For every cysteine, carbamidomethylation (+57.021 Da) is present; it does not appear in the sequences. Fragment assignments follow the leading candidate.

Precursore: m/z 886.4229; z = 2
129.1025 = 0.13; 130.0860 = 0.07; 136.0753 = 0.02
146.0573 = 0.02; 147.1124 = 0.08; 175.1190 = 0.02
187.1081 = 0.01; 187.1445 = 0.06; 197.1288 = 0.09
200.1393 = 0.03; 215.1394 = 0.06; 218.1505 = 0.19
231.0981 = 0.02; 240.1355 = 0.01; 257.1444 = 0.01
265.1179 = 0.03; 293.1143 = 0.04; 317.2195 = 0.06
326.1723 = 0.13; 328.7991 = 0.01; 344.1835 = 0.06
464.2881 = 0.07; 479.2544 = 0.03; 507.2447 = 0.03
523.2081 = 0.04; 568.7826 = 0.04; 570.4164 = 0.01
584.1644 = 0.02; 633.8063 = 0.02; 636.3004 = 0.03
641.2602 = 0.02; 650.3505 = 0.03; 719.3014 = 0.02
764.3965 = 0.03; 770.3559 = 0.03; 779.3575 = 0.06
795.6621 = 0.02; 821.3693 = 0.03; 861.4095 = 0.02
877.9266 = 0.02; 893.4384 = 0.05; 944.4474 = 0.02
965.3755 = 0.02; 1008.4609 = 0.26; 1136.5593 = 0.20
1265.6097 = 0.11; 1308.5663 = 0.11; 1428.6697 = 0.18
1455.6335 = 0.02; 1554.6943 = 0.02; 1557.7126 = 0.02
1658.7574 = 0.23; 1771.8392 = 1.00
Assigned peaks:
147.11	y1
218.15	y2
317.22	y3
464.29	y4
650.35	y6
893.44	y8
1136.56	y10
568.78	y10++
1265.61	y11
1428.67	y12
1557.71	y13
779.36	y13++
1658.76	y14
215.14	b2
344.18	b3
507.24	b4
764.40	b6
1008.46	b8
1308.57	b11
1455.63	b12
1554.69	b13
129.10	y1-H2O
130.09	y1-NH3
200.14	y2-H2O
770.36	y13-H2O++
821.37	y14-NH3++
197.13	b2-H2O
326.17	b3-H2O
861.41	b7-H2O
187.14	a2
479.25	a4
1771.84	parent
231.10	int(TE)
265.12	int(EY-CO)
293.11	int(EY)
523.21	int(TEYE)
136.08	imm. Y
Proposed peptide: ITEYEKDENGEFVAK (confidence 0.99)
Elemental formula: C78H118N18O29
Matched intensity: 93%
Cleavages seen: 13 of 14
Protein match: DNA-directed RNA polymerase subunit beta' (rpoC, A0A7H8UAG5)
Observed mass: 1770.831 Da
Order taken from the database: G10-E11

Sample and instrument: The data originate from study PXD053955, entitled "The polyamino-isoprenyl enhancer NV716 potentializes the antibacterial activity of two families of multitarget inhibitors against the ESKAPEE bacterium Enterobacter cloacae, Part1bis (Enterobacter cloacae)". The origin of the sample is Enterobacter cloacae. Conditions of this sample: strain: ATCC 23355; material: cell lysate; extract: streptavidin enrichment of click-labelled proteins. Digestion was done with trypsin. Data were collected on Q Exactive Plus. These are deconvoluted peaks, so an ion of higher charge, the precursor included, can appear at its 1+ m/z.